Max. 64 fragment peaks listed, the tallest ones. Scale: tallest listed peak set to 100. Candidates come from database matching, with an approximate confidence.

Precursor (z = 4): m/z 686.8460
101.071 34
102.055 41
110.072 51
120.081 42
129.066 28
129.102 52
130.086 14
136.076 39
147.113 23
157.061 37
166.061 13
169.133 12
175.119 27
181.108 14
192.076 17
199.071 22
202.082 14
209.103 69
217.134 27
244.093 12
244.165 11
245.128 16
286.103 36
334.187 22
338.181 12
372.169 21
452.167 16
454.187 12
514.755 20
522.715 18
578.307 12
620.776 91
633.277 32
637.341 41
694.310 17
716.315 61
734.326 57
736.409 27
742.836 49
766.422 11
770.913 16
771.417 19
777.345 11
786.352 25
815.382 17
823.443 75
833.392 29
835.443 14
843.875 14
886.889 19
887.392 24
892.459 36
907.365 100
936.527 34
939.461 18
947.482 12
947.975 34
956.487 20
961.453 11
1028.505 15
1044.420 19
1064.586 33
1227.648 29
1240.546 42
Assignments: 175.12 (y1), 338.18 (y2), 637.34 (y4), 736.41 (y5), 823.44 (y6), 936.53 (y7), 1064.59 (y8), 1227.65 (y9), 770.91 (y12++), 835.44 (y13++), 892.46 (y14++), 956.49 (y15++), 209.10 (b2), 372.17 (b3), 633.28 (b6), 734.33 (b7), 833.39 (b8), 961.45 (b9), 947.48 (y15-H2O++), 947.98 (y15-NH3++), 716.32 (b7-H2O), 815.38 (b8-H2O), 181.11 (a2), 244.09 (internal NE), 101.07 (immonium Q), 102.06 (immonium E), 110.07 (immonium H), 120.08 (immonium F), 136.08 (immonium Y), 771.42 (y12++ iso1)
Best candidate: AHYGGFTVQNEANKYQISVNK[Carbamidomethyl]YR (confidence 75%); something else (confidence 25%)

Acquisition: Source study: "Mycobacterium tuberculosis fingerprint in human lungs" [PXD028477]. The study's record names Homo sapiens and Mycobacterium tuberculosis H37Rv. Conditions of this sample: material: exhaled breath condensate; extract: total protein, trypsin digest. Digestion protease: trypsin. Which instrument? Q Exactive HF-X.